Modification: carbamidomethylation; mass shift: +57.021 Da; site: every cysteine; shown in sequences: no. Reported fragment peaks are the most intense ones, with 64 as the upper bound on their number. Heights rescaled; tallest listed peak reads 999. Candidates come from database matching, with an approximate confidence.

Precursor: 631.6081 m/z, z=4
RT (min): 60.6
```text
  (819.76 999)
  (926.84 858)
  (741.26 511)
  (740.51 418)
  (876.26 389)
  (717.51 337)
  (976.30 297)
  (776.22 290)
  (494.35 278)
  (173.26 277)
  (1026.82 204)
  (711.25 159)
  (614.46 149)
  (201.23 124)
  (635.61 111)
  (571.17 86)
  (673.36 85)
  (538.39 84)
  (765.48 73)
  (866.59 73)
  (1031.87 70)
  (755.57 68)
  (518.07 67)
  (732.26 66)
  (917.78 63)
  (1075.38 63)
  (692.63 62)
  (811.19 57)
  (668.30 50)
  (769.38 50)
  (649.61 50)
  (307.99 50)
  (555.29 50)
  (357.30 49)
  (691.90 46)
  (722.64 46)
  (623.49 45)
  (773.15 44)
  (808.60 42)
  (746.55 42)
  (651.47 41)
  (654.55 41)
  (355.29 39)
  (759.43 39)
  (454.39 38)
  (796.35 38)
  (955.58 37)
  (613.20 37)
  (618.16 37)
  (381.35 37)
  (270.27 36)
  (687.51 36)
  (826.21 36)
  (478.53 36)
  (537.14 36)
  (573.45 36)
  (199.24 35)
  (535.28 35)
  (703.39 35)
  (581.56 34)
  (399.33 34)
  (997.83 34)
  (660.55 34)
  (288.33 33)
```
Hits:
- SLSSPTVTLSAPLEALVKDSPVRR [very high, 99%]
Modified residues: none; Calculated monoisotopic mass: 2522.4068 Da; Precursor error: -1.4 ppm; Share of listed intensity explained: 66%; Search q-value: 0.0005; From protein: HECT-type E3 ubiquitin transferase (NEDD4L, A0ABM5FU99); Position in protein: 741-764; Order not shown by the fragments: S1-L2, E14-D19, S20-R24
What each peak is:
```text
  (819.76 999) [y15(2+)]
  (926.84 858) [y17(2+)]
  (741.26 511) [none]
  (740.51 418) [y13(2+)]
  (876.26 389) [y16(2+)]
  (717.51 337) [y20(3+)]
  (976.30 297) [y18(2+)]
  (776.22 290) [y14(2+)]
  (494.35 278) [y13(3+)]
  (173.26 277) [a2]
  (1026.82 204) [y19(2+)]
  (711.25 159) [y6-H2O or y20-H2O(3+)]
  (614.46 149) [y5]
  (201.23 124) [b2]
  (635.61 111) [y11(2+)]
  (571.17 86) [b12(2+) or y10(2+)]
  (673.36 85) [none]
  (538.39 84) [none]
  (765.48 73) [none]
  (866.59 73) [none]
  (1031.87 70) [none]
  (755.57 68) [none]
  (518.07 67) [none]
  (732.26 66) [none]
  (917.78 63) [none]
  (1075.38 63) [none]
  (692.63 62) [none]
  (811.19 57) [none]
  (668.30 50) [none]
  (769.38 50) [none]
  (649.61 50) [none]
  (307.99 50) [none]
  (555.29 50) [b6-H2O]
  (357.30 49) [none]
  (691.90 46) [y12(2+)]
  (722.64 46) [none]
  (623.49 45) [none]
  (773.15 44) [none]
  (808.60 42) [none]
  (746.55 42) [none]
  (651.47 41) [none]
  (654.55 41) [none]
  (355.29 39) [none]
  (759.43 39) [none]
  (454.39 38) [none]
  (796.35 38) [none]
  (955.58 37) [none]
  (613.20 37) [none]
  (618.16 37) [none]
  (381.35 37) [none]
  (270.27 36) [none]
  (687.51 36) [none]
  (826.21 36) [none]
  (478.53 36) [none]
  (537.14 36) [none]
  (573.45 36) [b6]
  (199.24 35) [none]
  (535.28 35) [none]
  (703.39 35) [none]
  (581.56 34) [none]
  (399.33 34) [none]
  (997.83 34) [none]
  (660.55 34) [none]
  (288.33 33) [b3]
```

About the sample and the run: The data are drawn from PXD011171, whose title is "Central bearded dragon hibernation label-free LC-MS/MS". Derived from Pogona vitticeps. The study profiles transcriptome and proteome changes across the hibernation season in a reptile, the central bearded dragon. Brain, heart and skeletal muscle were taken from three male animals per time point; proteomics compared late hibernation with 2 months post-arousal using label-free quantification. Digested with trypsin. What were the spectra measured on? Orbitrap Fusion Lumos. MS2 resolution: low (0.5 m/z tolerance).